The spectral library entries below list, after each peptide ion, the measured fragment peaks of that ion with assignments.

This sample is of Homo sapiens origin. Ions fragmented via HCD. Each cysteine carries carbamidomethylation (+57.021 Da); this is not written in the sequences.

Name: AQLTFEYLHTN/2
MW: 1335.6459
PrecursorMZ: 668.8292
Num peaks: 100
110.0711 7 immonium H
120.0804 8 immonium F
129.0654 2
129.1017 6
136.0755 3 immonium Y
149.0442 2
155.0803 2
157.1330 2
166.0496 13
172.1073 3 a2
175.1185 5
183.0608 2
183.0759 39 b2-NH3
197.1269 3 internal LT-H2O
199.0700 2
200.1024 100 b2
201.1224 2
214.1547 2 internal QL-CO
215.1372 8 internal LT
216.0973 2 y2-H2O
221.1283 2 internal TF-CO
225.0411 7
234.1072 6 y2
239.0927 7
239.1129 9 internal HT
242.1479 2 internal QL
249.1217 6 internal TF
251.1484 6 internal LH
268.1628 2
277.1166 2 internal FE
284.0083 2
285.0071 6
296.1571 2 b3-NH3
299.0599 3
300.0593 3
313.1863 12 b3
325.1866 2
341.0148 3
352.1940 3 internal LHT
353.1544 16 y3-H2O
355.0677 13
356.0700 15
357.0689 2
359.0273 53
361.0238 17
368.1566 2
371.1654 35 y3
378.1627 3 internal TFE
396.2224 3 b4-H2O
397.2037 2 b4-NH3
414.2331 2 b4
416.2593 2
429.0869 8
430.0883 13
431.0838 7
455.2283 2
466.2372 6 y4-H2O
484.2479 9 y4
491.2431 2
515.2582 2 internal YLHT
541.2311 2 internal TFEY
543.2763 2 b9-H2O++
560.7753 2
563.3268 6
624.3033 3 y10-H2O++
634.3630 11
636.2971 2
642.2893 2
644.3029 3
647.3127 17 y5
654.3131 3
662.3291 3
690.3191 3
705.4018 26
706.7378 2
749.3810 2
758.3409 8 y6-H2O
765.3452 2
773.3466 2
776.3525 12 y6
791.3802 9
792.3714 5
818.4801 7
874.4031 3
876.4468 2
892.4099 6
894.4377 2
904.4536 6
905.5090 12
906.5341 3
923.4218 21 y7
1005.4975 7
1006.4664 13 y8-H2O
1020.4366 3
1024.4728 30 y8
1034.5621 2
1119.5408 12 y9-H2O
1137.5513 25 y9
1139.5281 2
1248.5914 2 y10-NH3
How sure: 99%

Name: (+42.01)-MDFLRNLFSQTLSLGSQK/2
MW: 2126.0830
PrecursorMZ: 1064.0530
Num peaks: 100
120.0813 42 immonium F
120.0882 4
129.0658 5
129.0948 3
129.1025 37 y1-H2O
130.0866 17 y1-NH3
147.1130 23 y1
171.1120 3 internal LG
173.1289 16 internal LS-CO
174.0587 6 b1
181.0603 3
183.1136 3 internal LS-H2O
197.4332 3
201.1243 6 internal LS
216.0987 19 internal SQ
217.2160 3
222.1223 4
235.1077 5 internal FS
239.1510 16
240.1345 23
241.1155 4
255.1088 8 internal GSQ-H2O
257.1615 33 y2-H2O
258.1454 53 y2-NH3
273.1212 4 internal GSQ
275.1716 21 y2
289.0854 9 b2
299.1345 14 internal SQT-H2O
309.1566 6
310.1384 4
317.1459 4 internal SQT
322.1877 6
327.1663 8
344.1946 4 y3-H2O
362.2040 38 y3
366.1774 6
368.1976 4
383.2043 5
384.1889 7
401.2148 32 y4-H2O
408.1599 6 a3
417.5513 4
419.2254 99 y4
436.1555 34 b3
486.2718 5
514.2953 7 y5-H2O
532.3096 68 y5
540.2590 6
549.2407 8 b4
601.3328 14 y6-H2O
619.3420 100 y6
644.3859 5
650.2959 4
689.3357 17 b11-H2O++
698.3371 26 b11++
705.3366 33 b5
732.4232 19 y7
780.3984 5
802.3576 7 b6-NH3
819.3799 9 b6
833.4734 32 y8
904.4635 18
910.9935 13 y16-H2O++
915.4451 9 b7-NH3
920.0132 48 y16++
932.4699 45 b7
944.5114 5 y9-NH3
961.5411 5 y9
977.5256 5 y17++
1046.5479 8
1047.0427 16
1047.5225 6
1048.5687 42 y10
1051.5406 19 a8
1055.0485 34 precursor-H2O++
1055.5447 60 precursor-NH3++
1079.5386 84 b8
1166.5659 26 b9
1168.5677 6
1195.6143 15 y11
1266.6360 6 a10
1294.6172 32 b10
1298.7117 5
1351.6595 8
1377.6650 9 b11-H2O
1395.6820 28 b11
1464.7457 5
1480.7695 24 a12
1482.7831 6
1508.7600 38 b12
1577.7758 9 b13-H2O
1578.8264 8
1595.7991 40 b13
1680.8948 15
1681.8640 27
1708.8667 27 b14
1710.8969 9
1765.9213 17 b15
1852.9167 6 b16
1982.9635 6
How sure: 99%